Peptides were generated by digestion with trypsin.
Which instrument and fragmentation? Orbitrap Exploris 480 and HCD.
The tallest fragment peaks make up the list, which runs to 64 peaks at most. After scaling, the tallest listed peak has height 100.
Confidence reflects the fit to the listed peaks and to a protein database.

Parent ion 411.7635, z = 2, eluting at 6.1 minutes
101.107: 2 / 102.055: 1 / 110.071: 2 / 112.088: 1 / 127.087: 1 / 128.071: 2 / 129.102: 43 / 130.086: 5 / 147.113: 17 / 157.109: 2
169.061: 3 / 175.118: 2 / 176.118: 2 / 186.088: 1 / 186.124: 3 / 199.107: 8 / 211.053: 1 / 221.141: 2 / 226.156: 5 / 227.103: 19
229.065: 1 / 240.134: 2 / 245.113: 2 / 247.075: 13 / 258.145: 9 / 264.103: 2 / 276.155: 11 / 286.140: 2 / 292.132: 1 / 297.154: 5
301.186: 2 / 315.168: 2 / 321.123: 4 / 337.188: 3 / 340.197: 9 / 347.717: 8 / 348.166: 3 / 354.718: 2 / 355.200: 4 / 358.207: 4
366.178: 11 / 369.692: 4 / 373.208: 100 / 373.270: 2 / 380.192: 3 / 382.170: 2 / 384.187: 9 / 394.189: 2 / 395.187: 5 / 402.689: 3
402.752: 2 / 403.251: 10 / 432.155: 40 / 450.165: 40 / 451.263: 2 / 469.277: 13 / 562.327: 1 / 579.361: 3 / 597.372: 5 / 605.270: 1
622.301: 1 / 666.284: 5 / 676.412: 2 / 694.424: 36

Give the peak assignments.
y1 (147.113), y3 (301.186), y5 (469.277), y6 (597.372), y7 (694.424), y7++ (347.717), b2 (226.156), b6 (579.361), b7 (676.412), y1-H2O (129.102), y1-NH3 (130.086), y4-NH3 (355.200), a1 (101.107), precursor-NH3++ (403.251), int PKPAG (451.263)

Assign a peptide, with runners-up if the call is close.
KPKPAGPK
Chance of being right: 99%
Other possibilities: none close

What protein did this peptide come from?
DEAD/DEAH box helicase domain protein (Amuc_2025, B2UP64), residues 389 to 396.

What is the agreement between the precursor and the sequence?
m/z (calc) = 411.7634; error = +0.2 ppm.